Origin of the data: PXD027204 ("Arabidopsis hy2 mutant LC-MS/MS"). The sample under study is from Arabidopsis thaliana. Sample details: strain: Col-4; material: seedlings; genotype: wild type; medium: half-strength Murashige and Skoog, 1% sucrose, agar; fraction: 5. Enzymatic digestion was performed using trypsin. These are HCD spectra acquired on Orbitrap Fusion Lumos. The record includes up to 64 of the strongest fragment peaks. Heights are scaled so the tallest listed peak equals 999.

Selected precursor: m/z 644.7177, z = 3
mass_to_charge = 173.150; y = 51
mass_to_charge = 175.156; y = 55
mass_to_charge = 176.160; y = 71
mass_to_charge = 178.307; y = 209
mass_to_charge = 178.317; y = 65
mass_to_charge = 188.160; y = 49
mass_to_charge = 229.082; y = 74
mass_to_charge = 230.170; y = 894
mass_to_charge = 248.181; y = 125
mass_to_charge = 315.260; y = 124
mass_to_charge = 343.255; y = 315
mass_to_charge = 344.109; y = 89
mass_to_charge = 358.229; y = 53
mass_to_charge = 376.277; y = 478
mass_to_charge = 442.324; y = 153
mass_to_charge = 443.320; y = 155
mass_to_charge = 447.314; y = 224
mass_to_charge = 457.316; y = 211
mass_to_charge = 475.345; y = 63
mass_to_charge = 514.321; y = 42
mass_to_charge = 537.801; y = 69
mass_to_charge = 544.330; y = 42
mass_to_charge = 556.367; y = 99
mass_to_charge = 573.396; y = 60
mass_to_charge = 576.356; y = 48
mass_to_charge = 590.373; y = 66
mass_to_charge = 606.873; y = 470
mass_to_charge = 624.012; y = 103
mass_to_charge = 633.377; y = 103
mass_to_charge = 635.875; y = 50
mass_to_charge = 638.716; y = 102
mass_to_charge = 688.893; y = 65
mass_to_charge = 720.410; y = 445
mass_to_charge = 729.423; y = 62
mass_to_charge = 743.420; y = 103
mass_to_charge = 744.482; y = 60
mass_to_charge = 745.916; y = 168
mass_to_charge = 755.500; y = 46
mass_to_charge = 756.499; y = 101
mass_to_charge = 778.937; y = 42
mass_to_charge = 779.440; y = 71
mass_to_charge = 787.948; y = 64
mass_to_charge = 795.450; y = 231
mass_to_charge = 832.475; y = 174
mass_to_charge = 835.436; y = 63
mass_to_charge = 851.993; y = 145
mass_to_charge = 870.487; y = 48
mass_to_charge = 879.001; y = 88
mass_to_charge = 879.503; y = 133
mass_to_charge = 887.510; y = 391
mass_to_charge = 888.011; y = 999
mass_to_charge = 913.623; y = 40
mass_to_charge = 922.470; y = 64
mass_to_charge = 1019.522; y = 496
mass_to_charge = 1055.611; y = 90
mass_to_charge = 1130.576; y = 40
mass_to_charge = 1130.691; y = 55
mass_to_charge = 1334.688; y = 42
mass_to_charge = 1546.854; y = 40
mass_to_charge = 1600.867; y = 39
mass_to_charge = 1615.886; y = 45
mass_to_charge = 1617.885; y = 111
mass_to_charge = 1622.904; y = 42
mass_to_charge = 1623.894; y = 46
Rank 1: [TMT6plex]-LVNK[TMT6plex]PSDSGEAK[TMT6plex]
P(correct): 99%
PTMs: a TMT 6/10/11-plex tag on the N-terminus, a TMT 6/10/11-plex tag on K4 and a TMT 6/10/11-plex tag on K12
Chemical formula: C76[13C]12H149N18[15N]3O26
Monoisotopic mass: 1931.1296 Da
Matched intensity: 54%
Bonds covered: 11 of 11
Observed mass: 1931.131 Da
Residues whose order the peaks leave open: none
Fragment matches:
230.170 tag ion
315.260 a1
343.255 b1
376.277 y1
442.324 b2
447.314 y2
457.316 b4++
556.367 b3
576.356 y3
606.873 b7++
633.377 y4
638.716 precursor-H2O+++
688.893 y9++
720.410 y5
743.420 b10++
745.916 y10++
778.937 b11++
779.440 b11++ iso1
795.450 y11++
835.436 y6
913.623 b4
922.470 y7
1019.522 y8